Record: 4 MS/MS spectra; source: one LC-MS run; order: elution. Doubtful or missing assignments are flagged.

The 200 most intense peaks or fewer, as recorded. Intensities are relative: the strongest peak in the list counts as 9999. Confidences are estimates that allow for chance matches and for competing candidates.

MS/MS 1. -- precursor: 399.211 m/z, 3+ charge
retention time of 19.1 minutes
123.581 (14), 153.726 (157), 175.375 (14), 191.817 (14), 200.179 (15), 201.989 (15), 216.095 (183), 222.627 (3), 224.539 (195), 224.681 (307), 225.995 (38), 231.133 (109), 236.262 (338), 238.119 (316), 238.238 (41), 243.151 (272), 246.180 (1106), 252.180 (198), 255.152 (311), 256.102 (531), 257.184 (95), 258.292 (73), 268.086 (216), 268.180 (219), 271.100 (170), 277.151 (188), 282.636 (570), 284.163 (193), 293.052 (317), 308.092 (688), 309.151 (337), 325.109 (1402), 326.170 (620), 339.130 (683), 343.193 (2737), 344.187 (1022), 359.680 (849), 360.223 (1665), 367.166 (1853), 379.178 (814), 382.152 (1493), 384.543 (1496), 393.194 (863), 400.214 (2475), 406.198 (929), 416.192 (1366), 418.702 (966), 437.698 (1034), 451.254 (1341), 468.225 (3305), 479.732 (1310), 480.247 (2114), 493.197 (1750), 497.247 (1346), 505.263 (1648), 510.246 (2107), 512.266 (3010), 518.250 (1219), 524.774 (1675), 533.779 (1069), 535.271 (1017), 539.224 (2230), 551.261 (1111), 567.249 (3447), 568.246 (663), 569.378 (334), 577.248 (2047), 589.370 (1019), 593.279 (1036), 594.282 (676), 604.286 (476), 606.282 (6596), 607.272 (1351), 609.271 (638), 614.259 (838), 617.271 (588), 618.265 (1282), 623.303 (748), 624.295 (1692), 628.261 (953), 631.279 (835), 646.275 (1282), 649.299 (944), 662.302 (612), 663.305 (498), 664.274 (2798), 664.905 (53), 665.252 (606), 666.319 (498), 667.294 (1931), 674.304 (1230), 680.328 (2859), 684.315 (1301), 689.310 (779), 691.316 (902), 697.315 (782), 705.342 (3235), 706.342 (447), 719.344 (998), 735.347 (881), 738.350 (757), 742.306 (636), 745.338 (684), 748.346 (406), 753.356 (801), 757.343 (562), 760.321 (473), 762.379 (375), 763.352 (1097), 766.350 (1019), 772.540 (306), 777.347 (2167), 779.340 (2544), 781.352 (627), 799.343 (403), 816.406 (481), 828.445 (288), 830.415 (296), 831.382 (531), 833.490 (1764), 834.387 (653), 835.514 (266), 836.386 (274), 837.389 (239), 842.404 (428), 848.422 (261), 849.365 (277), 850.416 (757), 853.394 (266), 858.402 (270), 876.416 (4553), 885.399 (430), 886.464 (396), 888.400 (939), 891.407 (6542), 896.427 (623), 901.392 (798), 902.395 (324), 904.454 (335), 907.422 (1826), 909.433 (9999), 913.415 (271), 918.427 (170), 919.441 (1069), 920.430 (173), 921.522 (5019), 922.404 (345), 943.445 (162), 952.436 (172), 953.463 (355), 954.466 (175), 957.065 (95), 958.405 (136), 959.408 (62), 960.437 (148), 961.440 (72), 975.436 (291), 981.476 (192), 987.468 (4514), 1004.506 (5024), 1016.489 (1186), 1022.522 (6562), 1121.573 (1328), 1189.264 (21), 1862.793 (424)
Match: no peptide assigned
Precursor neutral mass: 1194.611 Da

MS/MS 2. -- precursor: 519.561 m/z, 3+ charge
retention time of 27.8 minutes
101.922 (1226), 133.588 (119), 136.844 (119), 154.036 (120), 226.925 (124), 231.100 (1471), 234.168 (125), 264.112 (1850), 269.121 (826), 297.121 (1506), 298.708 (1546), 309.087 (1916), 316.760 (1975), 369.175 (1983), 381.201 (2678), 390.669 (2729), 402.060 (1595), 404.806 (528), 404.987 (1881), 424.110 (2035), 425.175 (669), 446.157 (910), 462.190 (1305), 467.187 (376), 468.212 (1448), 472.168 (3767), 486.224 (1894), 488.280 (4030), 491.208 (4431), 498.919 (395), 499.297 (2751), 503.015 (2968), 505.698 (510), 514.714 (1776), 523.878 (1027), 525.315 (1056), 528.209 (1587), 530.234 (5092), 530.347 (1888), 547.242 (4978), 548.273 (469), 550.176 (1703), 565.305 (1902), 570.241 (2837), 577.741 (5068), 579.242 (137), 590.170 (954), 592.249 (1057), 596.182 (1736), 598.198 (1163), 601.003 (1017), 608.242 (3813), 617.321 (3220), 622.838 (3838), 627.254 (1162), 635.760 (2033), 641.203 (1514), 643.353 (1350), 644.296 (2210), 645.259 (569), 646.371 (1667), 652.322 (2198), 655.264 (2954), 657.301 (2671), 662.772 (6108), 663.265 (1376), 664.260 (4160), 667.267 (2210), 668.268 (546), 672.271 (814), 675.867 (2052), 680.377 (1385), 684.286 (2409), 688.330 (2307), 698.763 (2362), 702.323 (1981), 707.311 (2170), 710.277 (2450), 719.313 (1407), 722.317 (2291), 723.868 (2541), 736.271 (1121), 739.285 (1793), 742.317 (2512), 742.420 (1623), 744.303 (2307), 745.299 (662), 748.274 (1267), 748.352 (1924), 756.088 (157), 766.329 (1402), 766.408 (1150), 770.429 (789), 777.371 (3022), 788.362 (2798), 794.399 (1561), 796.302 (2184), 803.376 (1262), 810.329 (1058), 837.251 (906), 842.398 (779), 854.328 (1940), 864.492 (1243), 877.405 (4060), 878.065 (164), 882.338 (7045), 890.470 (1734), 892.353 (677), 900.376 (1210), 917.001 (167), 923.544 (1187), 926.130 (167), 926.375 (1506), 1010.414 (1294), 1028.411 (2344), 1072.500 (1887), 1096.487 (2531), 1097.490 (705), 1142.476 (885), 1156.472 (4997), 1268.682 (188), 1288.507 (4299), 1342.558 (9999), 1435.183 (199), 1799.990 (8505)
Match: unidentified
Precursor neutral mass: 1555.661 Da

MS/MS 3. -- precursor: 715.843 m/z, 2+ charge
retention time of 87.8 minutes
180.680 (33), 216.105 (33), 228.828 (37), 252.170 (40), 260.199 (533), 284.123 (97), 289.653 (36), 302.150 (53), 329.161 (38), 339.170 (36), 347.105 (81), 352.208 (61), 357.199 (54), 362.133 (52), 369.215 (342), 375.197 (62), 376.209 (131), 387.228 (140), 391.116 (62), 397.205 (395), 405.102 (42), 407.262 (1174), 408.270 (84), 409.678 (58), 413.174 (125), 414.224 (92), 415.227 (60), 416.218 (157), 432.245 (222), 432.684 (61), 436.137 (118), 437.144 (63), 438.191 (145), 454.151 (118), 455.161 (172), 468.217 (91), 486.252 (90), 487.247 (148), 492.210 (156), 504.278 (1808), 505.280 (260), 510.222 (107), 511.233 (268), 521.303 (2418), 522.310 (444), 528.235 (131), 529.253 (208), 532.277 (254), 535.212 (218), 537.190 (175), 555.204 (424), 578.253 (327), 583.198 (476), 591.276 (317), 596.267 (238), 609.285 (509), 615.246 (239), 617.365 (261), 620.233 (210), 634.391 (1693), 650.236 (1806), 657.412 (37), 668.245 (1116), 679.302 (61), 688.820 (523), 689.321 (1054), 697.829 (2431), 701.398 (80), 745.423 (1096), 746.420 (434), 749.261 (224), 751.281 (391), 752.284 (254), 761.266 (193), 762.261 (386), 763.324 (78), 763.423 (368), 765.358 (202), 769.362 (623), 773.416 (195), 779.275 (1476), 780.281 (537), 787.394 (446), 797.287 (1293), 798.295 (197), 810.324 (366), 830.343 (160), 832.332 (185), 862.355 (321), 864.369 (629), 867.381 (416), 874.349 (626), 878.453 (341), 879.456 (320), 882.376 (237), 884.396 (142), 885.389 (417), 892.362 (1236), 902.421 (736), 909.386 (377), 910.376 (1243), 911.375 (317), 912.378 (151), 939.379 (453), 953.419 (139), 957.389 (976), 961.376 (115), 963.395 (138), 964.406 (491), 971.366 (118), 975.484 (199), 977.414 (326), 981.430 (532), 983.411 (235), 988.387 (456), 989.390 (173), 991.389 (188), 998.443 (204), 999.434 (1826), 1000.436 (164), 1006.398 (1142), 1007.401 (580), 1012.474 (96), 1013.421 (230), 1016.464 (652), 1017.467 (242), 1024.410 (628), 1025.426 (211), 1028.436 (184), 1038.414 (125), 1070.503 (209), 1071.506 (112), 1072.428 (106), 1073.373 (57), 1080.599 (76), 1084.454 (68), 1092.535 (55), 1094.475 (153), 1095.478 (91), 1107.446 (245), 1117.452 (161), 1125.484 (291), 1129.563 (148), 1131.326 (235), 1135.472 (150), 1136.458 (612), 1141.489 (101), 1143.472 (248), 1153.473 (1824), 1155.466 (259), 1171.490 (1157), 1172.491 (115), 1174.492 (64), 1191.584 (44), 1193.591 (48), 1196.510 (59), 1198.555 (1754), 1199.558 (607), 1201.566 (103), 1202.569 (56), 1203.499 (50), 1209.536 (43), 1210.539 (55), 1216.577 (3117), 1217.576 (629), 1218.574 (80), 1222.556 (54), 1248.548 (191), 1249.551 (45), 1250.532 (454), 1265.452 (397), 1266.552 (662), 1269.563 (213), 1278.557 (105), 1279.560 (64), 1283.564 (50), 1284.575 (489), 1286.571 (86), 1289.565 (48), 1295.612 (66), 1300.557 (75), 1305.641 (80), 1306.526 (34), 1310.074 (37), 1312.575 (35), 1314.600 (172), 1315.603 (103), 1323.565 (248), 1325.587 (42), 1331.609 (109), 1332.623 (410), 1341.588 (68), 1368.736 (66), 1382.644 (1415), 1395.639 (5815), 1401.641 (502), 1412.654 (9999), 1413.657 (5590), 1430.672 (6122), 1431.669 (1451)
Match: VDSLNDEINFLK with an aluminium ion in place of three protons (+23.958 Da) (unlocalised)
Assignment confidence: 90%
Runners-up: none
Source protein: Keratin, type II cytoskeletal 4 (KRT4, P19013)
Residues: 262-273
Species: Homo sapiens
Precursor neutral mass: 1429.671 Da
Fragment matches:
- y(2), 260.20
- b(3)-H2O, 284.12
- b(4)-H2O, 397.21
- y(3), 407.26
- int(SLND(al)), 454.15
- y(4)-NH3, 504.28
- y(4)-NH3 M+1, 505.28
- y(4), 521.30
- y(4) M+1, 522.31
- b(5), 529.25
- y(5)-NH3, 617.37
- y(5), 634.39
- b(6)-H2O, 650.24
- b(6), 668.25
- y(6)-H2O, 745.42
- y(6)-H2O M+1, 746.42
- y(6), 763.42
- b(7)-H2O, 779.28
- b(7)-H2O M+1, 780.28
- b(7), 797.29
- b(7) M+1, 798.30
- a(8), 882.38
- y(7)-H2O, 884.40
- y(7)-NH3, 885.39
- b(8)-H2O, 892.36
- y(7), 902.42
- b(8), 910.38
- b(8) M+1, 911.38
- b(8) M+2, 912.38
- y(8)-H2O, 998.44
- y(8)-NH3, 999.43
- y(8)-NH3 M+1, 1000.44
- b(9)-H2O, 1006.40
- b(9)-H2O M+1, 1007.40
- y(8), 1016.46
- y(8) M+1, 1017.47
- b(9), 1024.41
- y(9), 1129.56
- b(10)-H2O, 1153.47
- b(10), 1171.49
- b(10) M+1, 1172.49
- y(10)-H2O, 1198.56
- y(10)-H2O M+1, 1199.56
- y(10), 1216.58
- y(10) M+1, 1217.58
- y(10) M+2, 1218.57
- b(11)-H2O, 1266.55
- b(11), 1284.58
- y(11)-NH3, 1314.60
- y(11)-NH3 M+1, 1315.60
- y(11), 1331.61
- p, 1430.67
- p M+1, 1431.67

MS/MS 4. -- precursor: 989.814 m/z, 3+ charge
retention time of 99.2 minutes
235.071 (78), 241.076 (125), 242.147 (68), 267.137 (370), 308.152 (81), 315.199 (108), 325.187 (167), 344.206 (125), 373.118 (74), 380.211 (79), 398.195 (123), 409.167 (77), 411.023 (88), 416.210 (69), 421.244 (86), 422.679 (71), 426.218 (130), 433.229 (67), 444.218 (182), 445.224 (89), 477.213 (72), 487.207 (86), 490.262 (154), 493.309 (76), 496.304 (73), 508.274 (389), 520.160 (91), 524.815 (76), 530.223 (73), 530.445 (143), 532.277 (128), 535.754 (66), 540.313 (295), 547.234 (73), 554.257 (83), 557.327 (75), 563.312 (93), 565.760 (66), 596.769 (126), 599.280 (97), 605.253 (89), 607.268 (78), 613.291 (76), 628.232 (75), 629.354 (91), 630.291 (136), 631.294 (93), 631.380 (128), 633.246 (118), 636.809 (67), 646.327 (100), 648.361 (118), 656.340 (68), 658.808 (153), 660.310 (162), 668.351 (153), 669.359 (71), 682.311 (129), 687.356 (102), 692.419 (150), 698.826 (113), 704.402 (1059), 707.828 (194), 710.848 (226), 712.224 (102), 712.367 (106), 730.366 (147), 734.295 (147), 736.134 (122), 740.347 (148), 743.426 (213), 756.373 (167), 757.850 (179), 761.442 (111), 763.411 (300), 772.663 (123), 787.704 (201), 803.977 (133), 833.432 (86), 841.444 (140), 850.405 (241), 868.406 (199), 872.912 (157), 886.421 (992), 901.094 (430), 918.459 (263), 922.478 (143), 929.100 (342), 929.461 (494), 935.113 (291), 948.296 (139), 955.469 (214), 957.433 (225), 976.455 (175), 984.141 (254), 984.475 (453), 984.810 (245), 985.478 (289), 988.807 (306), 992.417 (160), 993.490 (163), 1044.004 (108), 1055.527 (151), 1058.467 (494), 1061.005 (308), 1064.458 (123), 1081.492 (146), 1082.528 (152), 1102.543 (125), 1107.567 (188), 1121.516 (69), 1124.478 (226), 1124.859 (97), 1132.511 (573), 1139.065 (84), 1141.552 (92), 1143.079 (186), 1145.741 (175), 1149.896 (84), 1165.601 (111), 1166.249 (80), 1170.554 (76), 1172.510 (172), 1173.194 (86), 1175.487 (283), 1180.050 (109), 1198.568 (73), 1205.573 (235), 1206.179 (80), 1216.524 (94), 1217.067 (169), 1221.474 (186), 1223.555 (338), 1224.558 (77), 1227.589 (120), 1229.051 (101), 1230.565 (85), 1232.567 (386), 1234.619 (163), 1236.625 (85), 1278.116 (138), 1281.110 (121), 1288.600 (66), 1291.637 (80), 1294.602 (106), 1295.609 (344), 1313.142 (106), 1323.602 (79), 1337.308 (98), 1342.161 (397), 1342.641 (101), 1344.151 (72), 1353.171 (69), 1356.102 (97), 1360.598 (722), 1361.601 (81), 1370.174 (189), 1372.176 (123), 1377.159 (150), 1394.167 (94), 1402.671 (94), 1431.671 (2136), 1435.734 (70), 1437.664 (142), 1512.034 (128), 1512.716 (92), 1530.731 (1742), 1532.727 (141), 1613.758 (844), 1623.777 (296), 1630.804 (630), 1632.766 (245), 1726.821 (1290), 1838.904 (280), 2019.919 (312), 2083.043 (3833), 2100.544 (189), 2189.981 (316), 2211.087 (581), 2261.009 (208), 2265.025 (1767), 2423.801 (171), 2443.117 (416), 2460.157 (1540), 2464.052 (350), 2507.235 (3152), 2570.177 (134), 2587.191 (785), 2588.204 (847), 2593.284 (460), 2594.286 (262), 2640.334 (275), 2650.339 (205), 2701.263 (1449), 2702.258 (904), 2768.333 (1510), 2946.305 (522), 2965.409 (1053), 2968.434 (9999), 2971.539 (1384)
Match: LSQTSNVDKEEEAVTIEM(ox)NEPVQLTF
Assignment confidence: 85%
Runners-up: none
Mods: oxidation on M18
Elemental formula: C126H203N31O49S
Calculated mass: 2966.4067 Da
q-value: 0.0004
Source protein: Proliferating cell nuclear antigen (PCNA, P12004)
Residues: 182-207
Species: Homo sapiens
Precursor neutral mass: 2966.420 Da
Fragment matches:
- y(2), 267.14
- int(PVQ), 325.19
- y(3), 380.21
- y(4)-H2O, 490.26
- y(4), 508.27
- b(6)-H2O, 613.29
- y(6)-NH3, 687.36
- y(6), 704.40
- b(13)-NH3^2, 707.83
- b(7)-H2O, 712.37
- b(7), 730.37
- y(7), 833.43
- y(8)-H2O, 929.46
- b(9)-H2O, 955.47
- p-NH3^3, 984.14
- p-NH3^3 M+1, 984.48
- p-NH3^3 M+2, 984.81
- b(10), 1102.54
- b(20)^2, 1132.51
- b(21)-NH3^2, 1172.51
- y(10)-H2O, 1205.57
- y(21)-H2O^2, 1217.07
- y(10), 1223.56
- y(10) M+1, 1224.56
- b(22)^2, 1230.57
- b(23)^2, 1294.60
- b(24)-H2O^2, 1342.16
- b(24)-NH3^2, 1342.64
- b(12), 1360.60
- b(12) M+1, 1361.60
- b(13), 1431.67
- y(12), 1437.66
- b(14)-H2O, 1512.72
- b(14), 1530.73
- b(15)-H2O, 1613.76
- b(16)-H2O, 1726.82
- b(22)-NH3, 2443.12
- b(22), 2460.16
- b(23)-H2O, 2570.18
- b(24), 2701.26
- b(24) M+1, 2702.26

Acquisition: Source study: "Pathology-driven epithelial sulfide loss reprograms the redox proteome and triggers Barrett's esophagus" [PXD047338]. The sample originates from Homo sapiens. The study examines protein persulfidation and total proteome changes in esophageal epithelium across healthy squamous, reflux-exposed (GERD) and metaplastic (Barrett's esophagus) tissue from patients. Experimental models altering hydrogen sulfide levels are also used. Sample conditions: material: esophageal biopsy. The proteins were cleaved with trypsin. Spectra from timsTOF Pro 2.